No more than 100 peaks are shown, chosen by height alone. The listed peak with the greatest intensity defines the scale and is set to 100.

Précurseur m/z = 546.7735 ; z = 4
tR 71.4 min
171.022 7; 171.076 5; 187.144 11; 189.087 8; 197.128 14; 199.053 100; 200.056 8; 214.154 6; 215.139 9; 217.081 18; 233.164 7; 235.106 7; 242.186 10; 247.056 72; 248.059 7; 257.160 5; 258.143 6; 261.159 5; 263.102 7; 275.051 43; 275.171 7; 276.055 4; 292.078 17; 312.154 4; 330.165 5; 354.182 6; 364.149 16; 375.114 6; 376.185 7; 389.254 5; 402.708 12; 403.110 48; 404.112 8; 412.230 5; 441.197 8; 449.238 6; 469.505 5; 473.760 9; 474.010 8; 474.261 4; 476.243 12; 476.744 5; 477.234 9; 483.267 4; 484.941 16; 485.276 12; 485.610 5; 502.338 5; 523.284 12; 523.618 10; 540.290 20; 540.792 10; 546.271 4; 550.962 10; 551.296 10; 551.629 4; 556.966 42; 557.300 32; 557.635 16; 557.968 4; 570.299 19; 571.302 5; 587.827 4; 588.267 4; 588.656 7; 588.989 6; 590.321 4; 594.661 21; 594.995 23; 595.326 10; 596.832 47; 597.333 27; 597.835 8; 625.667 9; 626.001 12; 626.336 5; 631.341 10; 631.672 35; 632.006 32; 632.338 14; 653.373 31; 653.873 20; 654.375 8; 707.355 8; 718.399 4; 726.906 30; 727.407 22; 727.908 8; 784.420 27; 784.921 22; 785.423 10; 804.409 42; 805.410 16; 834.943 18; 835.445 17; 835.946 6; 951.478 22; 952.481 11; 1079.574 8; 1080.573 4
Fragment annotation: y2 at 275.171, y3 at 412.230, y4 at 483.267, y5 at 570.299, y6 at 707.355, y6²⁺ at 354.182, y7 at 804.409, y7²⁺ at 402.708, y8 at 951.478, y8²⁺ at 476.243, y9 at 1079.574, y9²⁺ at 540.290, y10²⁺ at 596.832, y11²⁺ at 653.373, y12²⁺ at 726.906, y12³⁺ at 484.941, y13²⁺ at 784.420, y13³⁺ at 523.284, y14²⁺ at 834.943, y14³⁺ at 556.966, y15³⁺ at 594.661, b2 at 275.051, b3 at 403.110, y2-H2O at 257.160, y2-NH3 at 258.143, y10-H2O²⁺ at 587.827, y12-NH3²⁺ at 718.399, a2 at 247.056, a3 at 375.114, int. LT-CO at 187.144, int. TD-CO at 189.087, int. LT-H2O at 197.128, int. LT at 215.139, int. TD at 217.081, int. FI-CO at 233.164, int. DF-CO at 235.106, int. LK at 242.186, int. FI at 261.159, int. DF at 263.102, int. LTD-H2O at 312.154, int. LTD at 330.165, int. TDF at 364.149, int. DFI at 376.185, int. LKF at 389.254, int. LTDF at 477.234, int. FILK at 502.338, a2 13C at 248.059, b2 13C at 276.055, b3 13C at 404.112, y8²⁺ 13C at 476.744, y12³⁺ 13C at 485.276, y12³⁺ 13C2 at 485.610, y13³⁺ 13C at 523.618, y9²⁺ 13C at 540.792, y14³⁺ 13C at 557.300, y14³⁺ 13C2 at 557.635, y14³⁺ 13C3 at 557.968, y5 13C at 571.302, y15³⁺ 13C at 594.995, y15³⁺ 13C2 at 595.326, y10²⁺ 13C at 597.333, y10²⁺ 13C2 at 597.835, y11²⁺ 13C at 653.873, y11²⁺ 13C2 at 654.375, y12²⁺ 13C at 727.407, y12²⁺ 13C2 at 727.908, y13²⁺ 13C at 784.921, y13²⁺ 13C2 at 785.423, y7 13C at 805.410, y14²⁺ 13C at 835.445, y14²⁺ 13C2 at 835.946, y8 13C at 952.481, y9 13C at 1080.573
Top candidate: C[Pyro-carbamidomethyl]MQLTDFILKFPHSAHQK
Conf.: moderate
Neutral mass: 2183.065 Da

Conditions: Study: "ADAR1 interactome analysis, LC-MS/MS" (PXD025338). The origin of the sample is Homo sapiens. The sample: strain: HEK-293T; material: cells. The protease used was trypsin. Fragmentation: HCD; instrument: Q Exactive.